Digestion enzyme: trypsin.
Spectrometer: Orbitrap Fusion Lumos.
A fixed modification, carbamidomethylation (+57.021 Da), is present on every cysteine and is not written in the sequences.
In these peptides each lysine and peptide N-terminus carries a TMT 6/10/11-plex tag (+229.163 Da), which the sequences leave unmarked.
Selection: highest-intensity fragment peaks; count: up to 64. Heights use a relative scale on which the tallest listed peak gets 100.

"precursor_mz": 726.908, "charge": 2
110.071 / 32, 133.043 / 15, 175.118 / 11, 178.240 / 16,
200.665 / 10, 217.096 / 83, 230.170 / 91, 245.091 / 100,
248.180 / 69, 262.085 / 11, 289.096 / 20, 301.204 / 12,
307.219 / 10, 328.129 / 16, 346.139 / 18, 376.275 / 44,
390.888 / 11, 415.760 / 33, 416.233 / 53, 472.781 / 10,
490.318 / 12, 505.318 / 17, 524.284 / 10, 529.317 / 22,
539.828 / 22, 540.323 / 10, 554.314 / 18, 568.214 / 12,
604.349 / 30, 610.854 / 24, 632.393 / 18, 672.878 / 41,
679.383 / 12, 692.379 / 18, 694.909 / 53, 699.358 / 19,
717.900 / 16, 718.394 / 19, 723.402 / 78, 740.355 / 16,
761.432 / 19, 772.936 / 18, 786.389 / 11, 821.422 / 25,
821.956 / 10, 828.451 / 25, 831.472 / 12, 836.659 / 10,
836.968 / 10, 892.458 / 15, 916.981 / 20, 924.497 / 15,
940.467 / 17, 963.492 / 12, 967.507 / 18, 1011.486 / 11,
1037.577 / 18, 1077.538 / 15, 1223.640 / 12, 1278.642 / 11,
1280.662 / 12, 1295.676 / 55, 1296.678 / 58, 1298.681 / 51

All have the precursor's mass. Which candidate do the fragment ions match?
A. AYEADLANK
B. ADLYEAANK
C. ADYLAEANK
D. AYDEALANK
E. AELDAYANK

B = ADLYEAANK. For the b and y ions, the match counts are 6 for A, 14 for B, 10 for C, 6 for D and 6 for E.

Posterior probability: 99%
Peak annotations: 230.170: whole tag | 416.233: b2 | 376.275: y1 | 821.422: b5 | 529.317: b3 | 718.394: precursor-17^2+ | 761.432: y5 | 692.379: b4 | 1037.577: y7 | 632.393: y4 | 717.900: precursor-18^2+ | 892.458: b6 | 924.497: y6 | 1077.538: b8 | 963.492: b7 | 490.318: y2 | 301.204: b1